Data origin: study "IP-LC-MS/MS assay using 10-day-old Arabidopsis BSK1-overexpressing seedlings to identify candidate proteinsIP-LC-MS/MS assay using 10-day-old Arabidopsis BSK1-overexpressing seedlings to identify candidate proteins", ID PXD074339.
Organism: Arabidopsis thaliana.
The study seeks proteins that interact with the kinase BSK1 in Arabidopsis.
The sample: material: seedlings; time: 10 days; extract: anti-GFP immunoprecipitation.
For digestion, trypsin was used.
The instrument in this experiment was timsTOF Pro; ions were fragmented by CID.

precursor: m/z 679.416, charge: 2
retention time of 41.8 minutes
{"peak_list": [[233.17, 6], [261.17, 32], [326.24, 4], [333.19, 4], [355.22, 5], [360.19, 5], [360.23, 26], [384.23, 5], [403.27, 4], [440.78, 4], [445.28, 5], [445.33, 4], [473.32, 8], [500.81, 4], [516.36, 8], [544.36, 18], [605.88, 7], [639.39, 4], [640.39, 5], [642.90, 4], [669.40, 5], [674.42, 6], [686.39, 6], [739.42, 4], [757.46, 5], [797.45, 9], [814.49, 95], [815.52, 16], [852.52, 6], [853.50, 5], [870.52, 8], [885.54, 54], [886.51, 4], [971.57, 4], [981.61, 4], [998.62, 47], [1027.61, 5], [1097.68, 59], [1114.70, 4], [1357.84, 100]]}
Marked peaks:
814.49 → y7+
885.54 → y8+ +A
998.62 → y9+ +L
1097.68 → y10+ +V
605.88 → y11++ +L
261.17 → b2+ +FL
360.23 → b3+ +V
473.32 → b4+ +L
544.36 → b5+ +A
1027.61 → b9+
797.45 → y7-NH3+
440.78 → b8-H2O++
233.17 → a2+
516.36 → a5+
1357.84 → p+
Likeliest peptide: FLVLAPTRELAK (secure)
Mods: none; Elemental formula: C64H108N16O16; Intensity explained: 79%; Bonds covered: 6 of 11; Precursor neutral mass: 1356.817 Da; Residues whose order the peaks leave open: P6-E9, L10-K12